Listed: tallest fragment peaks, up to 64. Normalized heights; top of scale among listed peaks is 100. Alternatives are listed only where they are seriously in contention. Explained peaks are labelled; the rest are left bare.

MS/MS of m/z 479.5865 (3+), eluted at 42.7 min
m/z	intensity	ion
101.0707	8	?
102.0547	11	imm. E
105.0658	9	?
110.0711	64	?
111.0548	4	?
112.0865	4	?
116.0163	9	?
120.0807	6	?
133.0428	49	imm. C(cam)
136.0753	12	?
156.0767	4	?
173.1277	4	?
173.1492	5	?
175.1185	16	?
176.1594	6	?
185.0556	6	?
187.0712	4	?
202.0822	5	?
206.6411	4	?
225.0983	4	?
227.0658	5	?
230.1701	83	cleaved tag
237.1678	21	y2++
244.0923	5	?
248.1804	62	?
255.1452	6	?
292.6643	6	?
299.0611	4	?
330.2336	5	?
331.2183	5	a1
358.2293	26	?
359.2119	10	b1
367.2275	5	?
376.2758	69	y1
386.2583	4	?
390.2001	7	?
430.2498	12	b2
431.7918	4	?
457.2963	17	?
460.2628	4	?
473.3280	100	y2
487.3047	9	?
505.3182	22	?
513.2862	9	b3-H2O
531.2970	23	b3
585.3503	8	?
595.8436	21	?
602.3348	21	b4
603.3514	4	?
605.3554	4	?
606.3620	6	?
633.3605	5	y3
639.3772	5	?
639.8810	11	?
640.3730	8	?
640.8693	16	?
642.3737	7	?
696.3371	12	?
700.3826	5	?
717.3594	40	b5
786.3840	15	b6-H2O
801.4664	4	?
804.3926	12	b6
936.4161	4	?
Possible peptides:
* (tmt)-EATADSC(cam)PK(tmt) [99%]
Elemental formula: C54[13C]8H103N13[15N]2O21S; Matched intensity: 50%; Residues the ladder does not order: none

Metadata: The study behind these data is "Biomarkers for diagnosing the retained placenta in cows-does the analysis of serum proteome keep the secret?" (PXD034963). organism=Bos taurus. Conditions of this sample: material: serum; time: 12-24 h after calving; mixed groups: retained placenta and physiologic puerperium samples plus pooled internal standard. The digesting enzyme was trypsin. Mass spectrometer: Q Exactive.